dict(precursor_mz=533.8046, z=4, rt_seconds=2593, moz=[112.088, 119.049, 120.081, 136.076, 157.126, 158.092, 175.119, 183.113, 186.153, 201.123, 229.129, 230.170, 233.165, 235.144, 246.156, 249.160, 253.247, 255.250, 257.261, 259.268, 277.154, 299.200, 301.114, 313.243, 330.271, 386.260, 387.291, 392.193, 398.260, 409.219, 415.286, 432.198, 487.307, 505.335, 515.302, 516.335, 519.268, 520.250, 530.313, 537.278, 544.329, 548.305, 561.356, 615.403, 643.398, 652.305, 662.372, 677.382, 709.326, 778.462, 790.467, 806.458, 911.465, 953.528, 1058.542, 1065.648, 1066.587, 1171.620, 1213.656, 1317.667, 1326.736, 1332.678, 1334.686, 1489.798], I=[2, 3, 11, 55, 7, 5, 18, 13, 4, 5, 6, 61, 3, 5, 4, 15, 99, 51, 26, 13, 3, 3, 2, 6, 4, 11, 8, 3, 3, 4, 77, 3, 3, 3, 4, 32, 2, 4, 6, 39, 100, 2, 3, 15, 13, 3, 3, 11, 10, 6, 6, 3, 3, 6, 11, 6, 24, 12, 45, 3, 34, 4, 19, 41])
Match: GK[+229.1629]EVYLFK[+229.1629]GDQYAR
P(correct): 99%
Chemical formula: C93[13C]8H156N22[15N]2O26; Calculated monoisotopic mass: 2131.1832 Da; Bond coverage: 12 of 13; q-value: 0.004; Measured neutral mass: 2131.189 Da
Fragment assignments: 544.329 is b3, 415.286 is b2, 230.170 is cleaved tag, 136.076 is immonium Y, 1213.656 is y8, 1489.798 is y10, 537.278 is y4, 1326.736 is y9, 516.335 is a3, 1066.587 is y7, 175.119 is y1, 249.160 is YL-28 internal, 615.403 is a4, 643.398 is b4, 677.382 is FK[+229.1629]GD internal, 120.081 is immonium F, 709.326 is y6, 387.291 is a2, 229.129 is y2-17, 530.313 is K[+229.1629]GD internal, 778.462 is a5, 158.092 is y1-17, 520.250 is y4-17, 409.219 is y3, 246.156 is y2, 505.335 is FK[+229.1629] internal, 392.193 is y3-17, 652.305 is y5, 487.307 is K[+229.1629]E internal, 277.154 is YL internal, 806.458 is b5, 398.260 is b2-17, 519.268 is y4-18, 301.114 is GDQ internal, 112.088 is immonium R-17

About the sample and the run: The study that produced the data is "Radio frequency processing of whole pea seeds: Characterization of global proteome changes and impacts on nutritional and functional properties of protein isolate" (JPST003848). Species of origin: Lathyrus oleraceus subsp. oleraceus. Conditions of this sample: material: seed protein isolate. The protein sample was treated with trypsin for digestion. The spectra were recorded on Q Exactive.